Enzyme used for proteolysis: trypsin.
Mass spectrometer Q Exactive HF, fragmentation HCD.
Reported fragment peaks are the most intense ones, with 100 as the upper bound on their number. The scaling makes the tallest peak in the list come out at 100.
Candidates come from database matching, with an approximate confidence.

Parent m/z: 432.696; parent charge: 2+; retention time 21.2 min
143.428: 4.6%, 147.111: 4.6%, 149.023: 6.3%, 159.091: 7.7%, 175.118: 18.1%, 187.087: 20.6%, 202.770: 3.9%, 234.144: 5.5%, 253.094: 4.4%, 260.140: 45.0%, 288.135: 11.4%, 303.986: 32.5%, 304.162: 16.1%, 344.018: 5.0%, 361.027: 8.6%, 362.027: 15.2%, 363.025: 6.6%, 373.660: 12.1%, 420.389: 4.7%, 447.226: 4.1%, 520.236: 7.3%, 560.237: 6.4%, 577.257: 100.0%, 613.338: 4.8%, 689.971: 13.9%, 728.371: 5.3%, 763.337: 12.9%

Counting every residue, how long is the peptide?
7 residues in total.

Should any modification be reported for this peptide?
No, none to report.

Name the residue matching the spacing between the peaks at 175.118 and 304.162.
Gap of 129.044 observed, consistent with residue mass 129.043 for glutamate (E).

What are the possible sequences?
TWGSEER
Match confidence: 99%

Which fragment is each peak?
159.091 [W immonium], 175.118 [y1], 260.140 [a2], 288.135 [b2], 304.162 [y2], 373.660 [y6-NH3++], 520.236 [y4], 560.237 [y5-NH3], 577.257 [y5], 763.337 [y6]

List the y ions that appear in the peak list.
y1, y2, y4, y5 and y6.

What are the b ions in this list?
b2.